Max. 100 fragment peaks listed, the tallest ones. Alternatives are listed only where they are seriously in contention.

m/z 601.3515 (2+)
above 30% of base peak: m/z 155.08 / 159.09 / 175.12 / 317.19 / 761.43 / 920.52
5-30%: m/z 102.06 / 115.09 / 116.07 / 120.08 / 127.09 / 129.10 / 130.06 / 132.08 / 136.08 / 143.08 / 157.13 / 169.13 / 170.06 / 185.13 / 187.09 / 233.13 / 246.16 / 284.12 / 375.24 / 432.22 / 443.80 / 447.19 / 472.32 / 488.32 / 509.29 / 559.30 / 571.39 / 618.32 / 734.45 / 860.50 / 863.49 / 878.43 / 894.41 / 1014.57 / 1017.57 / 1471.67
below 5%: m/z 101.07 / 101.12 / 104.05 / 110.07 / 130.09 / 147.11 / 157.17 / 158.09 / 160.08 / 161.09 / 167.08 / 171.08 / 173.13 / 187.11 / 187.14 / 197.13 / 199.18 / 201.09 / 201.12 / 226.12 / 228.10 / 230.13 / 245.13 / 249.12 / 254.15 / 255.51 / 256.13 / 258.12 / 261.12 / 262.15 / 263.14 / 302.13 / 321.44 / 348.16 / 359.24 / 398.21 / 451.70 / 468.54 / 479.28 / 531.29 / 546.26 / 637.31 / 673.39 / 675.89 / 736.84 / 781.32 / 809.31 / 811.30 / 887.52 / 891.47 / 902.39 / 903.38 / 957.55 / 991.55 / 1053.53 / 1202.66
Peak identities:
m/z 175.12: y1
m/z 246.16: y2
m/z 359.24: y3
m/z 472.32: y4
m/z 571.39: y5
m/z 734.45: y6
m/z 863.49: y7
m/z 920.52: y8
m/z 1017.57: y9
m/z 509.29: y9^2
m/z 185.13: b2
m/z 158.09: y1-NH3
m/z 157.13: a2
m/z 226.12: internal-APG
m/z 284.12: internal-PGE
m/z 447.19: internal-PGEY
m/z 546.26: internal-PGEYV
m/z 102.06: immonium E
m/z 136.08: immonium Y
Assignment: LAPGEYVLIAR
Certainty: 99%
Modified residues: none
Explained intensity: 29%
Cleavages seen: 9 of 10
Order taken from the database: L1-A2

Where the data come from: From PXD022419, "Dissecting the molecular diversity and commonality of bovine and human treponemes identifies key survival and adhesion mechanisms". Proteolysis was carried out with trypsin. MS used: Q Exactive.